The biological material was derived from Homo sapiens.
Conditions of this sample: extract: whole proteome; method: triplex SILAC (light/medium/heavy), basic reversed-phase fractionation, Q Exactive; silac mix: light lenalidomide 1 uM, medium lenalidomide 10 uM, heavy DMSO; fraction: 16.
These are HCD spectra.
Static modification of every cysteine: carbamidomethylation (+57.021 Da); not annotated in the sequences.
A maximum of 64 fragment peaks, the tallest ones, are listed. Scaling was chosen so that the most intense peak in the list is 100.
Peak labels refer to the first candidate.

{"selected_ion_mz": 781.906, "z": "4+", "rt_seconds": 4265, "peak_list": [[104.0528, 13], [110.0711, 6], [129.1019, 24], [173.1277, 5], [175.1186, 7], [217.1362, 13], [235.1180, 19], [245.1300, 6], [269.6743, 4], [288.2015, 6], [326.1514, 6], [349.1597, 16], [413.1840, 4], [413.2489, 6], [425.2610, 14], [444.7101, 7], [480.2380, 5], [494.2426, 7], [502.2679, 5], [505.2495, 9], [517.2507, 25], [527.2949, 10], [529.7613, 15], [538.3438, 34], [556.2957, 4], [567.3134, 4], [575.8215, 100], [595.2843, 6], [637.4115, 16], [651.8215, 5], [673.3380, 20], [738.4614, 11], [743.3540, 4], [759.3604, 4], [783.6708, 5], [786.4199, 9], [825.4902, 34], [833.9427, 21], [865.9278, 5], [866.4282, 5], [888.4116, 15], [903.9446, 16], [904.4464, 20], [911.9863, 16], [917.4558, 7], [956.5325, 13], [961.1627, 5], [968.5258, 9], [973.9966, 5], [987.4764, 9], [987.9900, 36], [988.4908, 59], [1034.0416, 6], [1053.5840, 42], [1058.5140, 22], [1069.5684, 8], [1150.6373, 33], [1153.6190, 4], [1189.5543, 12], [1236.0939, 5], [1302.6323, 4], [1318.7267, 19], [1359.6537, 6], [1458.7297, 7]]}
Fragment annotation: 175.1186 -> y1 +R, 288.2015 -> y2 +I, 425.2610 -> y3 +H, 538.3438 -> y4 +I, 269.6743 -> y4++, 637.4115 -> y5 +V, 738.4614 -> y6 +T, 825.4902 -> y7 +S, 413.2489 -> y7++, 956.5325 -> y8 +M, 1053.5840 -> y9 +P, 527.2949 -> y9++, 1150.6373 -> y10 +P, 575.8215 -> y10++, 1318.7267 -> y12 +PA, 833.9427 -> y15++ +PHN, 556.2957 -> y15+++, 911.9863 -> y17++ +GV, 968.5258 -> y18++ +L, 1034.0416 -> y19++ +M, 1069.5684 -> y20++ +A, 245.1300 -> b2 +ML, 502.2679 -> b4 +KE, 759.3604 -> b6 +EQ, 888.4116 -> b7 +E, 444.7101 -> b7++, 987.4764 -> b8 +V, 494.2426 -> b8++, 1058.5140 -> b9 +A, 529.7613 -> b9++, 1189.5543 -> b10 +M, 595.2843 -> b10++, 1302.6323 -> b11 +L, 651.8215 -> b11++, 1359.6537 -> b12 +G, 1458.7297 -> b13 +V, 903.9446 -> b16++ +PHN, 987.9900 -> b18++ +PA, 567.3134 -> y10-NH3++, 1236.0939 -> b23-NH3++, 217.1362 -> a2, 235.1180 -> PH internal, 326.1514 -> PPM internal, 349.1597 -> PHN internal, 413.1840 -> PPMS internal, 517.2507 -> PHNPA internal, 104.0528 -> M immonium, 110.0711 -> H immonium, 904.4464 -> b16++ M+1, 988.4908 -> b18++ M+1
Hits: {"MLKEEQEVAMLGVPHNPAPPMSTVIHIR": 0.99}
PTMs: none
Formula: C137H226N38O39S3
Monoisotopic mass: 3123.6032 Da
Organism: Homo sapiens
Observed mass: 3123.595 Da